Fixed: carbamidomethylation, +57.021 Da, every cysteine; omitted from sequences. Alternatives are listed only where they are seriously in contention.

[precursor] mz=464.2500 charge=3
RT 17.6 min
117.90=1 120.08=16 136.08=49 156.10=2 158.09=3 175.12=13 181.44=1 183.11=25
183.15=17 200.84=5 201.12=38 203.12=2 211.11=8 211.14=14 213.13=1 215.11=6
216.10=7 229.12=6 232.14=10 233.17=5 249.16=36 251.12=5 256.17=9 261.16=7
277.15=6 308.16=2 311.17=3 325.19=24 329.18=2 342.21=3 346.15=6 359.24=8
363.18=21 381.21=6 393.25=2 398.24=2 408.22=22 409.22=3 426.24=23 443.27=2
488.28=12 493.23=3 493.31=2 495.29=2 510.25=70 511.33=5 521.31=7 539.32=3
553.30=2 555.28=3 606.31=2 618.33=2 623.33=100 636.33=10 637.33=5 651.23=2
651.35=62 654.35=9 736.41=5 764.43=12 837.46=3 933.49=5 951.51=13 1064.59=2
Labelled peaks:
Imm-F 120.08
y1-NH3 158.09
y1 175.12
int. PL-CO 183.15
a2 201.12
b2-H2O 211.11
int. PL 211.14
y2-NH3 215.11
int. NT 216.10
b2 229.12
y2 232.14
int. IF-CO 233.17
int. IF 261.16
b3-H2O 308.16
int. LNT-H2O 311.17
int. PLN 325.19
int. LNT 329.18
y3-NH3 346.15
y3 363.18
int. PLNT 426.24
y4-NH3 493.23
y4 510.25
int. PLNTI 539.32
b5 553.30
y5-NH3 606.31
y5 623.33
b6-H2O 636.33
b6 654.35
y6 736.41
y7 837.46
y8 951.51
y9 1064.59
Suggested sequence: EVPLNTIIFMGR picked at isotope +1
Posterior probability: 0.90
Modifications: none
Formula: C63H104N16O17S
Intensity explained: 59%
Species: Homo sapiens

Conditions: Origin (species): Homo sapiens. Peptides were generated by digestion with trypsin. Fragmentation: HCD.